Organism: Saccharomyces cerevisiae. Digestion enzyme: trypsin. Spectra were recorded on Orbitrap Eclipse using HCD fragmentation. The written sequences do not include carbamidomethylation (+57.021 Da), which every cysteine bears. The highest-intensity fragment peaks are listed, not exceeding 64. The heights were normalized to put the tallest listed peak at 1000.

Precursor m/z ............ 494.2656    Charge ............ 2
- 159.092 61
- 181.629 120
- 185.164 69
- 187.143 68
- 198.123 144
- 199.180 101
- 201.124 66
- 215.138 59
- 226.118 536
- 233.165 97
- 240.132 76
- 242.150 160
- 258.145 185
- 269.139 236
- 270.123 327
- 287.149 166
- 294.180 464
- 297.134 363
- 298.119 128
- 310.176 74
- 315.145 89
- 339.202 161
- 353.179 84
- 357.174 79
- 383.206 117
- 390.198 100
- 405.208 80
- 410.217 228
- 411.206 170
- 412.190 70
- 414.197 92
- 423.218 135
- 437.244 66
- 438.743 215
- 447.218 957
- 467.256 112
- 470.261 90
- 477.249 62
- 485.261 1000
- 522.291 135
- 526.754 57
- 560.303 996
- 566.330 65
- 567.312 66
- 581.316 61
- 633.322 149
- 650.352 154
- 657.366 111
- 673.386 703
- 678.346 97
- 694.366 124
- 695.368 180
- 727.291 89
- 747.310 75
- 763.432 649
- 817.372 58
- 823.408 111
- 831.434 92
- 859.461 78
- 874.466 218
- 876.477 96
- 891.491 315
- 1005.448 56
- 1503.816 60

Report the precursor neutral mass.
Neutral mass = 2 × (m/z − 1.00728) = 986.517 Da.

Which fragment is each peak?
{"y3 +NEK": 390.198, "y4 +G": 447.218, "y5 +L": 560.303, "y6 +I": 673.386, "y7 +W": 859.461, "b2 +QW": 315.145, "y2-H2O": 258.145, "b2-H2O": 297.134, "b2-NH3": 298.119, "b3-H2O": 410.217, "b3-NH3": 411.206, "b6-H2O": 694.366, "b7-H2O": 823.408, "a2": 287.149, "parent-H2O²⁺": 485.261, "int. LGNE": 414.197, "imm. W": 159.092}

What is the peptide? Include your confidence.
QWILGNEK (99%)

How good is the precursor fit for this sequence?
Compared with the calculated m/z (494.2665), the error amounts to -1.9 ppm.

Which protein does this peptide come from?
Uncharacterized protein YGR266W (YGR266W, P53326), residues 334 to 341.

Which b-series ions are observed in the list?
b2.

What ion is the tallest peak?
For m/z 485.261, the assignment is parent-H2O²⁺: the whole peptide after loss of water.